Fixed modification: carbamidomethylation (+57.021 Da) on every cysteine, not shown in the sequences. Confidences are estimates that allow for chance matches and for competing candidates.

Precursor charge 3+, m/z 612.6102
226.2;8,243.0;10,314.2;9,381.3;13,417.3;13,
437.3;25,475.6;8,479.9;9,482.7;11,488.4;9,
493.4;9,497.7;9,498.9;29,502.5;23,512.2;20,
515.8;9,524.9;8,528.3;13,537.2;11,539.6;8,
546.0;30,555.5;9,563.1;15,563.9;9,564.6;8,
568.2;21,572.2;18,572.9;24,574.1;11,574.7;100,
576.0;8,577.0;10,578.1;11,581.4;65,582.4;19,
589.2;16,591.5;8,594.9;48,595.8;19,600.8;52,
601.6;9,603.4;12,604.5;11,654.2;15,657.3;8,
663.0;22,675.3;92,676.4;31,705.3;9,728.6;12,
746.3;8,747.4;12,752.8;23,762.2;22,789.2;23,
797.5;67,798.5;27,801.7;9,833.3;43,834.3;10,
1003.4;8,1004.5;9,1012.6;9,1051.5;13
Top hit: NQALRDSSMSAYMM[Oxidation]SK
Estimated probability: 90%
Alternatives: NQALRDSSMSAYM[Oxidation]MSK, probability 5%
Too few site-determining ions to place the modification firmly.
Modifications: oxidation on M14
Molecular formula: C73H122N22O27S3
Calculated monoisotopic mass: 1834.8012 Da
Precursor mass error: +4.1 ppm
Explained intensity: 50%
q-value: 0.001
Protein match: Heat shock protein 83 (Tb10.26.1080, Q389P1)
Location: 591-606
Taxon: Trypanosoma brucei
Precursor neutral mass: 1834.809 Da
Residues the ladder does not order: R5-S7, S15-K16
Labelled peaks (first sequence):
243.0,b2
314.2,b3
381.3,y3
417.3,y7^2+
482.7,y8^2+
493.4,b9-H2O^2+
512.2,y4
546.0,b10^2+
574.7,y15^3+
581.4,b11^2+
657.3,y5-H2O
663.0,b12^2+
675.3,y5
676.4,y5 iso1
705.3,y12^2+
728.6,b13^2+
746.3,y6
762.2,y13^2+
797.5,y14^2+
801.7,b14^2+
833.3,y7
834.3,y7 iso1
1003.4,b9
1051.5,y9

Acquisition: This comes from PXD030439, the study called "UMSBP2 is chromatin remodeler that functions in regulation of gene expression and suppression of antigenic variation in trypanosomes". The material is from Trypanosoma brucei. Sample conditions: material: cell lysate; treatment: affinity pull-down with TbUMSBP2 bait; extract: high-salt eluate, SDS-PAGE gel band, tryptic digest. Proteins were subjected to digestion with trypsin. The fragmentation method was CID, and the measurements were made on LTQ Orbitrap. MS2 resolution: low (0.5 m/z tolerance).